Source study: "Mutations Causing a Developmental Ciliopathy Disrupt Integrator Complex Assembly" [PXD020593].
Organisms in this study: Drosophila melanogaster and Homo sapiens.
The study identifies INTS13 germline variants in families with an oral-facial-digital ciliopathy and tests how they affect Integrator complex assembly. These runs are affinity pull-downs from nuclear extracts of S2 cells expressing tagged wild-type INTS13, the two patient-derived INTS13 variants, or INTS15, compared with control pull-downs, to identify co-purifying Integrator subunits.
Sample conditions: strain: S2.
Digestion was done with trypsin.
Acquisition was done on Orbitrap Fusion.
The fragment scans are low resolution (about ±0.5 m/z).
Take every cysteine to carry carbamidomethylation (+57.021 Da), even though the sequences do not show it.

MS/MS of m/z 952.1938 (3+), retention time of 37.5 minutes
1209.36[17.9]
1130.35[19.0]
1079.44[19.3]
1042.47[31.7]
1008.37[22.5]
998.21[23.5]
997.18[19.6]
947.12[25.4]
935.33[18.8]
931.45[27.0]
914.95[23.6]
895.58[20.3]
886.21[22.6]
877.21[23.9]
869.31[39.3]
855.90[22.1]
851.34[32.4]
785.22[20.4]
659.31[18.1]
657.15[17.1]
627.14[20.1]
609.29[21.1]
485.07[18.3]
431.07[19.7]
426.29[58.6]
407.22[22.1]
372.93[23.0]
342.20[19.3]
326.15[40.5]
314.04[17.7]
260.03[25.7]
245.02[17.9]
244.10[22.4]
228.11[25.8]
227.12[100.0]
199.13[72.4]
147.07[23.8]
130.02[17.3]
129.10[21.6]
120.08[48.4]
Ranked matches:
1) ILVLDEADKLLSLDFQGM[Oxidation]LDHVILK - 0.90
Modifications: oxidation on M18 | Calculated monoisotopic mass: 2853.5562 Da | Mass error: +1.2 ppm | Intensity explained: 42% | Bond coverage: 8 of 24 | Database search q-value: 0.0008 | Protein's organism: Drosophila melanogaster
Assigned peaks: 120.08 F immonium | 129.10 y1-H2O | 147.07 y1 | 199.13 a2 | 227.12 b2 | 260.03 y2 | 326.15 b3 | 342.20 b6(2+) | 372.93 y3 | 609.29 y5 | 851.34 b8-H2O | 869.31 b8